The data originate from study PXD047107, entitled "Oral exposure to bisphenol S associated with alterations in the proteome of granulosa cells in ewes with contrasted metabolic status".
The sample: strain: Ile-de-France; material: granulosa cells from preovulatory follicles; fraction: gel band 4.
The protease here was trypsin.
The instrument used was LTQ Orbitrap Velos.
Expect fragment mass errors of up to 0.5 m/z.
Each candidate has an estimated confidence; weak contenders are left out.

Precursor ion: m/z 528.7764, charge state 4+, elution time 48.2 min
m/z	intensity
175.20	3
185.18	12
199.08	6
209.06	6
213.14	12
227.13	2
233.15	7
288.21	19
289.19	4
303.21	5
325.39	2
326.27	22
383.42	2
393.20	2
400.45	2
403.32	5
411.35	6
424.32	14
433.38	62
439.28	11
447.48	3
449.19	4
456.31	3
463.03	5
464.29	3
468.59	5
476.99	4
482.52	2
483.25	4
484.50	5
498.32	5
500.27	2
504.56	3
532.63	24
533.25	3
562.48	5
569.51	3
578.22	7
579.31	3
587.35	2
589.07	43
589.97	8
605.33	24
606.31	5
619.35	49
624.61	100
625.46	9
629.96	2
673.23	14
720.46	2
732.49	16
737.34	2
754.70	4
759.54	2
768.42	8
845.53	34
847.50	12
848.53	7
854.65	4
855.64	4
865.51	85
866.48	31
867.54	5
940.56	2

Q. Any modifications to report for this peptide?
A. No reportable modification.

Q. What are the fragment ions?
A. y1 (175.20); b2 (209.06); y2 (288.21); b6(2+) (326.27); y3 (403.32); y7(2+) (433.38); y4-H2O (500.27); b9(2+) or b14(3+) (532.63); y5-H2O (587.35); b10(2+) (589.07); y5 (605.33); y5+i (606.31); b11(2+) (624.61); b12(2+) (673.23); y6 (768.42); y7-H2O (847.50); y7-H2O+i (848.53); y7 (865.51); y7+i (866.48)

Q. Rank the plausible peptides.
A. {"AHVETLRQQLAPYSDDLR": "99%"}

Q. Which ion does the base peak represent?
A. The signal at m/z 624.61 is annotated b11(2+): the first 11 residues (AHVETLRQQLA), charge 2+.

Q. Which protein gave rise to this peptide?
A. Apolipoprotein A-I (APOA1, P15497, Bos taurus), residues 177 to 194 (not unique: other genes encoding it, 2).